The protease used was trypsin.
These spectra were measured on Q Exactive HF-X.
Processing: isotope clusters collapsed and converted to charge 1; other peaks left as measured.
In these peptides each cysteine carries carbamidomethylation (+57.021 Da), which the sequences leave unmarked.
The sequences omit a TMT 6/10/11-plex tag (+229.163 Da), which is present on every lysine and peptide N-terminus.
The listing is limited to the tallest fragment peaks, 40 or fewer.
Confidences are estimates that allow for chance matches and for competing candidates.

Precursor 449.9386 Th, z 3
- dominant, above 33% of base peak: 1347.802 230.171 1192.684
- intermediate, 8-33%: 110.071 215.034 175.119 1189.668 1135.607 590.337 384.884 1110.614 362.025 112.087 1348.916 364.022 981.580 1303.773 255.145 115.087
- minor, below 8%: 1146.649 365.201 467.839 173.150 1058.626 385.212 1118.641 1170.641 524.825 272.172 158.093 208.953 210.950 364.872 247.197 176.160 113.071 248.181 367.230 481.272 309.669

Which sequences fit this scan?
HGGHKTPR
Chance of being right: 99%

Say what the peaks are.
175.12 -> y1; 272.17 -> y2; 981.58 -> y7; 367.23 -> b1; 481.27 -> b3; 309.67 -> b4^2; 158.09 -> y1-NH3; 255.15 -> y2-NH3; 1058.63 -> b6-H2O; 1347.80 -> p; 110.07 -> Imm-H; 112.09 -> Imm-R-NH3; 230.17 -> whole tag